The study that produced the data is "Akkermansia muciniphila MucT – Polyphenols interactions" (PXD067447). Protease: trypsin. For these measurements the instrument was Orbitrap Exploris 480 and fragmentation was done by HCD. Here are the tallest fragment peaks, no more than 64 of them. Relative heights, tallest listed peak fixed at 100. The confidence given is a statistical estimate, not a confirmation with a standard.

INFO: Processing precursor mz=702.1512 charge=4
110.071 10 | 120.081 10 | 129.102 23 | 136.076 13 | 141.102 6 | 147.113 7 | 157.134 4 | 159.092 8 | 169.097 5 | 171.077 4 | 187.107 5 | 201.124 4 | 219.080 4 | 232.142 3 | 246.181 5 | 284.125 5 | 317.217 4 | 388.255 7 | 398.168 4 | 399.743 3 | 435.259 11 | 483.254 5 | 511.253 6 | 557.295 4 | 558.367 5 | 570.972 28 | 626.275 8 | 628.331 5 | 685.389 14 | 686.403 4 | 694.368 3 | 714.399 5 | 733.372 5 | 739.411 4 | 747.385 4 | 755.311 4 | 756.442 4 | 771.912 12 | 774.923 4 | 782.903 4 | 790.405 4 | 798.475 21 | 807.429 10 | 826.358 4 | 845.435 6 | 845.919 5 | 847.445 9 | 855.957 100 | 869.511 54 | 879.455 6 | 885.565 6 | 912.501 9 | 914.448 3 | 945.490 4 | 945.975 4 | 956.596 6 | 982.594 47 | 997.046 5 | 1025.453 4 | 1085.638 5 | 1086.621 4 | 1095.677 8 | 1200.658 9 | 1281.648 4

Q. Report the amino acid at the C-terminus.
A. K, that is, lysine.

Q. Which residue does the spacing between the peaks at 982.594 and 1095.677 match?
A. gap=113.083; residue=leucine or isoleucine (L/I); residue mass=113.084

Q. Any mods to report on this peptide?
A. Nope.

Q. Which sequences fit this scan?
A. KILADSGIAIIPADNLDEAAQKAVAAVK
Confidence: very strong

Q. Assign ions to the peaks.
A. {"y1-H2O": 129.10, "internal-PA-CO": 141.10, "y1": 147.11, "internal-PA": 169.10, "y2": 246.18, "internal-PAD": 284.13, "y3": 317.22, "y4": 388.26, "internal-PADN": 398.17, "b8^2": 399.74, "b9^2": 435.26, "internal-PADNL": 511.25, "y6": 558.37, "y17^3": 570.97, "b7": 685.39, "y14^2": 714.40, "y15^2": 771.91, "b8": 798.48, "y16^2": 807.43, "y17-NH3^2": 847.45, "y17^2": 855.96, "b9": 869.51, "y9": 885.57, "y18^2": 912.50, "y10": 956.60, "b10": 982.59, "y11": 1085.64, "b11": 1095.68, "y12": 1200.66}

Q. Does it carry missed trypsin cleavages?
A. Missed cleavages: 2; C-terminal to K1 and K22.